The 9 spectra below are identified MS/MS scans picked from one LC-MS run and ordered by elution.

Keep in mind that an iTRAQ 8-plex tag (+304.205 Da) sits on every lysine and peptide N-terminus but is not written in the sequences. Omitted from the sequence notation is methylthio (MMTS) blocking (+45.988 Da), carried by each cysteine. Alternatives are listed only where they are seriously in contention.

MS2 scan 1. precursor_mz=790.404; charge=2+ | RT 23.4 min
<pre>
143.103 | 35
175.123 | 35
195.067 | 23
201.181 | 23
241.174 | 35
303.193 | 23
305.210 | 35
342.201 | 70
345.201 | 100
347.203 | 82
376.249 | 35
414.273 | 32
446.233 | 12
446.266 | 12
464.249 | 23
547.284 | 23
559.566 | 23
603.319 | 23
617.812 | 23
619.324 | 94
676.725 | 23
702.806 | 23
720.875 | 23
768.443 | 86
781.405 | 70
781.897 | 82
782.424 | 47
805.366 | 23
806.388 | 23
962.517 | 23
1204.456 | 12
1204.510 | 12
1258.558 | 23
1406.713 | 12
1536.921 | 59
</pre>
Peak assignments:
  347.203 y3+
  547.284 y5+
  376.249 b1+
  619.324 b4+
  781.405 precursor-H2O++
  781.897 precursor-NH3++
  305.210 cleaved tag
Peptide call: AGADEERAETAR
How sure: strong
Modified residues: only the fixed ones
Bonds covered: 4 of 11

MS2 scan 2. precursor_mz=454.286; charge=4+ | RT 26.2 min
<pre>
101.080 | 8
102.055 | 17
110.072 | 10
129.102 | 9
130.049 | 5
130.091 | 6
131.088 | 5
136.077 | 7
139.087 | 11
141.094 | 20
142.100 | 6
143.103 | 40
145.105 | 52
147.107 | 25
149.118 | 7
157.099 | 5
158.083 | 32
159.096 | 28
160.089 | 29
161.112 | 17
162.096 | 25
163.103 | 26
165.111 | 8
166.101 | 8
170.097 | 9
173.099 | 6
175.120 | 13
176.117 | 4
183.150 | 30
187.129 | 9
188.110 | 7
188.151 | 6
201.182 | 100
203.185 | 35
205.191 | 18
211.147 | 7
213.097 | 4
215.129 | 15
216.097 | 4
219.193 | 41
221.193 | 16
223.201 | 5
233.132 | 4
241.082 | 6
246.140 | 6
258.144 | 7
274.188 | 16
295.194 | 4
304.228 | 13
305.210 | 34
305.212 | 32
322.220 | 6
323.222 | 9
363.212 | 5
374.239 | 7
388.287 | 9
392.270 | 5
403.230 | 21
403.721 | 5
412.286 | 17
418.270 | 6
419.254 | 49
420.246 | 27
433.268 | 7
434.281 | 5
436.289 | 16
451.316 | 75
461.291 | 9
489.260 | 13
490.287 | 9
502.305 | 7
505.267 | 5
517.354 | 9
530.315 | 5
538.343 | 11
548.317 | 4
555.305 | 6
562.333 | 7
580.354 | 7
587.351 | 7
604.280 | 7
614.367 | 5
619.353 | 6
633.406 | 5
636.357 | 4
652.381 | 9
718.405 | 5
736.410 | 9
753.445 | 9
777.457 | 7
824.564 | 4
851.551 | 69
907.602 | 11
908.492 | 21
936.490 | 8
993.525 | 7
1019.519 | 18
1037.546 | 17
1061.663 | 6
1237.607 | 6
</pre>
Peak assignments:
  451.316 y1+
  538.343 y2+
  652.381 y3+
  753.445 y4+
  419.254 b1+
  851.551 b2+
  736.410 y4-NH3+
  305.210 cleaved tag
Peptide call: NKPITNSK
How sure: very strong
Modified residues: only the fixed ones
Bonds covered: 6 of 7

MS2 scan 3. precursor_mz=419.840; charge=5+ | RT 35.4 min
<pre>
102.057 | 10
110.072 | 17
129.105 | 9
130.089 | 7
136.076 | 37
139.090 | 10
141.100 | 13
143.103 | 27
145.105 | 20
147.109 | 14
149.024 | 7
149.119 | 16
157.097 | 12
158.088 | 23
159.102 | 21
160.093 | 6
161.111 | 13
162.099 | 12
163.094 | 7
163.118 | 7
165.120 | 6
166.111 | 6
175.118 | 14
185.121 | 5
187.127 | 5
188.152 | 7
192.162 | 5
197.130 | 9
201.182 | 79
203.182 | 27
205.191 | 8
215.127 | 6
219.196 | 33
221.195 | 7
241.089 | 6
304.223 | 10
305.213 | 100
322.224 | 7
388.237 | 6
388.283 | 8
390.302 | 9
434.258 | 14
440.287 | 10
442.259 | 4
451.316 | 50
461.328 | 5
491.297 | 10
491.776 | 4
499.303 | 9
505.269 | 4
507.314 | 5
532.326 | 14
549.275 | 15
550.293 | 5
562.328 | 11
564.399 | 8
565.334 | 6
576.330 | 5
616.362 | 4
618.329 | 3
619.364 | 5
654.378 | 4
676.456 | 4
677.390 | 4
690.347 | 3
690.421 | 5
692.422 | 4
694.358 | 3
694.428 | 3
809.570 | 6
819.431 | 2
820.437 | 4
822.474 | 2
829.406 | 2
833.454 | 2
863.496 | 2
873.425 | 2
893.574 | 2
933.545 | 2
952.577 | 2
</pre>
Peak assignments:
  451.316 y1+
  564.399 y2+
  822.474 y4+
  434.258 b1+
  549.275 b2+
  491.297 b3++
  136.076 imm. Y
  305.213 cleaved tag
Peptide call: EDKYEEEIK
How sure: strong
Modified residues: only the fixed ones
Bonds covered: 6 of 8

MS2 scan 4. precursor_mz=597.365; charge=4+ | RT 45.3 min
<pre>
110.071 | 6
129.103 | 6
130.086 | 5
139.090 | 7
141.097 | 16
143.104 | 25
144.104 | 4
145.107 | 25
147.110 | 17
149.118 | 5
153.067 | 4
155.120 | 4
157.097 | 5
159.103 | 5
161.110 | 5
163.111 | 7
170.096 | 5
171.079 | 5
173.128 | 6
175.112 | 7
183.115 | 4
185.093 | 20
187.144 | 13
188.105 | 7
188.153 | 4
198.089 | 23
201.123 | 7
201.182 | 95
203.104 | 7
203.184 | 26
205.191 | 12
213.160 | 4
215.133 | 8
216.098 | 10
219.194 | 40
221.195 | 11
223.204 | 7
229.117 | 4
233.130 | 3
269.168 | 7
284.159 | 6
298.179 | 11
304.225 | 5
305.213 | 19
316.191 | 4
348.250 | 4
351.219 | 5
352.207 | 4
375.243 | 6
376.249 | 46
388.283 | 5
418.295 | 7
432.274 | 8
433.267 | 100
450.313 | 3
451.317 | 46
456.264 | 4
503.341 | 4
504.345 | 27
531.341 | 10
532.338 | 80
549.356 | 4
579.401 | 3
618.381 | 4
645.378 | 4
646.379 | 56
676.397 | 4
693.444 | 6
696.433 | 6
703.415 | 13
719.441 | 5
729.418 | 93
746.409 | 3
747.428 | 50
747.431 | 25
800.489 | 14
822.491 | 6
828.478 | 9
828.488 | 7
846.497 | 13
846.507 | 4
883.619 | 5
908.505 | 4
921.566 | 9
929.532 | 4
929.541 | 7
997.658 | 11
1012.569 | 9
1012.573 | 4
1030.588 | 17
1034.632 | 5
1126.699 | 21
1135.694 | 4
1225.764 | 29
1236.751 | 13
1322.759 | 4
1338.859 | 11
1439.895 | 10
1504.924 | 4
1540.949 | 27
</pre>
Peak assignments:
  451.317 y1+
  883.619 y2+
  997.658 y3+
  1126.699 y4+
  1225.764 y5+
  1338.859 y6+
  1439.895 y7+
  1540.949 y8+
  376.249 b1+
  433.267 b2+
  532.338 b3+
  646.379 b4+
  747.431 b5+
  846.497 b6+
  729.418 b5-H2O+
  828.488 b6-H2O+
  929.532 b7-H2O+
  1030.588 b8-H2O+
  348.250 a1+
  504.345 a3+
  618.381 a4+
  129.103 internal GV-CO
  157.097 internal GV
  173.128 internal TV-CO
  185.093 internal TT-H2O
  198.089 internal NT-H2O
  201.123 internal TV
  203.104 internal TT
  213.160 internal LV
  216.098 internal NT
  229.117 internal VE
  305.213 cleaved tag
Peptide call: AGVNTVTTLVENKK
How sure: very strong
Modified residues: only the fixed ones
Bonds covered: 13 of 13

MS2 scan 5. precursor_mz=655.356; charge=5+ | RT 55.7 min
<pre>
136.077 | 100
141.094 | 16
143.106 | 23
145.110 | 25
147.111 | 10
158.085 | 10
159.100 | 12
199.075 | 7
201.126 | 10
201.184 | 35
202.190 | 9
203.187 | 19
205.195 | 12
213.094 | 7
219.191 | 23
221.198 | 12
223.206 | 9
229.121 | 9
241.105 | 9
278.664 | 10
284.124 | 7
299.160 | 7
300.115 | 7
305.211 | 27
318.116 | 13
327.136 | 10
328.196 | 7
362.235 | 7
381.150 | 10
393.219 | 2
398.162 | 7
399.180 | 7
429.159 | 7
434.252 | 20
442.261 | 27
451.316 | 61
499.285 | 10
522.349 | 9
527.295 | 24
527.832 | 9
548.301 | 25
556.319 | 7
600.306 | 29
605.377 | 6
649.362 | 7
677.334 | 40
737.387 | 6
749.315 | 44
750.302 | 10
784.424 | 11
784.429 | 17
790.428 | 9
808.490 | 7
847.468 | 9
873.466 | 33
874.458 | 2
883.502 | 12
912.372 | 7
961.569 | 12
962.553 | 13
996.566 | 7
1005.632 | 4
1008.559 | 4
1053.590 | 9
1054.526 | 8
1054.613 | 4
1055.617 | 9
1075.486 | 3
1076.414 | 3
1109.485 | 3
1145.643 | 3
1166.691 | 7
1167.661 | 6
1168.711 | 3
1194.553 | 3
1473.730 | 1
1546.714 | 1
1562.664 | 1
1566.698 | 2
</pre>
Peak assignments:
  451.316 y1+
  961.569 y6+
  556.319 b2+
  278.664 b2++
  328.196 b3++
  784.424 b4+
  883.502 b5+
  996.566 b6+
  1053.590 b7+
  527.295 b7++
  1166.691 b8+
  847.468 y5-NH3+
  790.428 b12-NH3++
  305.211 cleaved tag
Peptide call: HNVEVLGILSDDVETDTVAPGENLK
How sure: strong
Modified residues: only the fixed ones
Bonds covered: 9 of 24

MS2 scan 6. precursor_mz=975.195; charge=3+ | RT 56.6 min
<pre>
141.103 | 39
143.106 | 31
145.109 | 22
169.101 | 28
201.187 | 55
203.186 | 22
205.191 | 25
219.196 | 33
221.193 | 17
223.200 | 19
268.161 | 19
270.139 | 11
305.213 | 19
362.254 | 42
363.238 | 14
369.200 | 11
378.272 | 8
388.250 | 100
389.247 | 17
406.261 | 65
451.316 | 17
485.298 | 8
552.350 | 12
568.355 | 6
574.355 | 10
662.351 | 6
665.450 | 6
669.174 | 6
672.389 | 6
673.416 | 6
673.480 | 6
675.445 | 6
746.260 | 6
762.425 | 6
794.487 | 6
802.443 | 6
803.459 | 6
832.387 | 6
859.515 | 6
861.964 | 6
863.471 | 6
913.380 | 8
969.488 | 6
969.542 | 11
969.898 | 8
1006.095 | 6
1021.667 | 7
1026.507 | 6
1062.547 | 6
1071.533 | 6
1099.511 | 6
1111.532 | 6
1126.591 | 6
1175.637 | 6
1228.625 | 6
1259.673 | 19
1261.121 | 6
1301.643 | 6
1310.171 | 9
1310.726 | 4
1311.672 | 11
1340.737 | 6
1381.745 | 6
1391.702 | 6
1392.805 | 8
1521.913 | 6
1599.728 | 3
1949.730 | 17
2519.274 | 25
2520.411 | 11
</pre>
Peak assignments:
  451.316 y1+
  665.450 y3+
  794.487 y4+
  1392.805 y9+
  1175.637 y18++
  1259.673 y20++
  406.261 b1+
  574.355 b3+
  673.416 b4+
  485.298 b2-H2O+
  1228.625 b20-NH3++
  378.272 a1+
  305.213 cleaved tag
Peptide call: TPAVEGLTEAEEEELRAELTK
How sure: strong
Modified residues: only the fixed ones
Bonds covered: 7 of 20

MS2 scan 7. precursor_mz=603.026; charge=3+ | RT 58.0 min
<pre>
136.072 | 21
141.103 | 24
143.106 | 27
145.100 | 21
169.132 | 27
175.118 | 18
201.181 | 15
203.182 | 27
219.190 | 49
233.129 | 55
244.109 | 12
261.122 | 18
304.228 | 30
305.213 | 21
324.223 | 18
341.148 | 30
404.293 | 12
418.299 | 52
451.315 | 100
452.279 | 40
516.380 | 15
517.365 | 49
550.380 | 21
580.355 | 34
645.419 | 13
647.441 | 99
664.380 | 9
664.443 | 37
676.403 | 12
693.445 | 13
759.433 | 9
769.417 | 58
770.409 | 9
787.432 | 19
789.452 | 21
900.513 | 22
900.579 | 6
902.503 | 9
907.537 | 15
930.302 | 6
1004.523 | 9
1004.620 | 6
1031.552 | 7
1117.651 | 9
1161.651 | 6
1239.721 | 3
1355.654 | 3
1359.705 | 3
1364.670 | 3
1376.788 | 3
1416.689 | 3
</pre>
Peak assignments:
  451.315 y1+
  550.380 y2+
  647.441 y3+
  324.223 y3++
  452.279 b1+
  787.432 b4+
  900.513 b5+
  769.417 b4-H2O+
  759.433 a4+
  305.213 cleaved tag
Peptide call: FSFTLPYPVK
How sure: very strong
Modified residues: only the fixed ones
Bonds covered: 6 of 9

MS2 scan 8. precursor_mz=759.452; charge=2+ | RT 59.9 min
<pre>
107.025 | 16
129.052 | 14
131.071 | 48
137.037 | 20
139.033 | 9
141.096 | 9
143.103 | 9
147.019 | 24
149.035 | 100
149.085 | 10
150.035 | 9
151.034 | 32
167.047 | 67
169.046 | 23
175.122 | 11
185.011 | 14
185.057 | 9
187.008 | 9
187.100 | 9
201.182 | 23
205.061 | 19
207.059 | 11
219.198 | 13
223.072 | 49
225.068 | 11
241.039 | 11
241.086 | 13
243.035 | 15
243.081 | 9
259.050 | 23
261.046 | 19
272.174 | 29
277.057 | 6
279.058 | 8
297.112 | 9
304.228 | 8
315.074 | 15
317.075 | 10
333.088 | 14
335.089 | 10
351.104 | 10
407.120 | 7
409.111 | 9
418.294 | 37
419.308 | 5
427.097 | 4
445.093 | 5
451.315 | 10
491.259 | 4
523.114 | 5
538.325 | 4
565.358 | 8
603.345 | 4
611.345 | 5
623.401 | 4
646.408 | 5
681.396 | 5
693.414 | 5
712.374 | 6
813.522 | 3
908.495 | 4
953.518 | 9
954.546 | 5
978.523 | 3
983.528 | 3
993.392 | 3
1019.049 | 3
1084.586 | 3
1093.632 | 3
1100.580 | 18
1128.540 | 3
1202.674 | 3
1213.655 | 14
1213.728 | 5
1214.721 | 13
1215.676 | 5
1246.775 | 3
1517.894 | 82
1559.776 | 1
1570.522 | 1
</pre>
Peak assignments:
  175.122 y1+
  272.174 y2+
  611.345 y5+
  953.518 y9+
  1100.580 y10+
  418.294 b1+
  565.358 b2+
  693.414 b4+
  1517.894 precursor+
Peptide call: LFGALTPLEPR
How sure: strong
Modified residues: only the fixed ones
Bonds covered: 6 of 10

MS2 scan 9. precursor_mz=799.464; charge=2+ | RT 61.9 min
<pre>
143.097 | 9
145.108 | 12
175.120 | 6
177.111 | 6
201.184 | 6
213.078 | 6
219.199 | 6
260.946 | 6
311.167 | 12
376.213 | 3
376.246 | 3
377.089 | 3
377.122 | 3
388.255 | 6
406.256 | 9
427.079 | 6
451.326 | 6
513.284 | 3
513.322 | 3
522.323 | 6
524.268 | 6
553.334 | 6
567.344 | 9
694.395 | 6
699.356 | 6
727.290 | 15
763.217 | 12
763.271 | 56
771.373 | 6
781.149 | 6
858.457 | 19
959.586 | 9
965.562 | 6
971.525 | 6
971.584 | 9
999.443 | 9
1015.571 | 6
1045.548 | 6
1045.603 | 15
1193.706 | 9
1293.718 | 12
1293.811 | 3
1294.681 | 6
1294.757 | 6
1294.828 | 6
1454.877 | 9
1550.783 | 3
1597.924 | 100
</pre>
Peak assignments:
  175.120 y1+
  1045.603 y9+
  406.256 b1+
  553.334 b2+
  858.457 b5+
  1294.757 b9+
  1597.924 precursor+
Peptide call: TFSFAIPLIER
How sure: strong
Modified residues: only the fixed ones
Bonds covered: 5 of 10

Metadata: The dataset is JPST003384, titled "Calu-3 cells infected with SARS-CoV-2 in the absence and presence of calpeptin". Sample from Homo sapiens. Sample details: strain: Calu-3; material: cells. The proteins had been digested by trypsin. Mass spectrometer: TripleTOF 5600.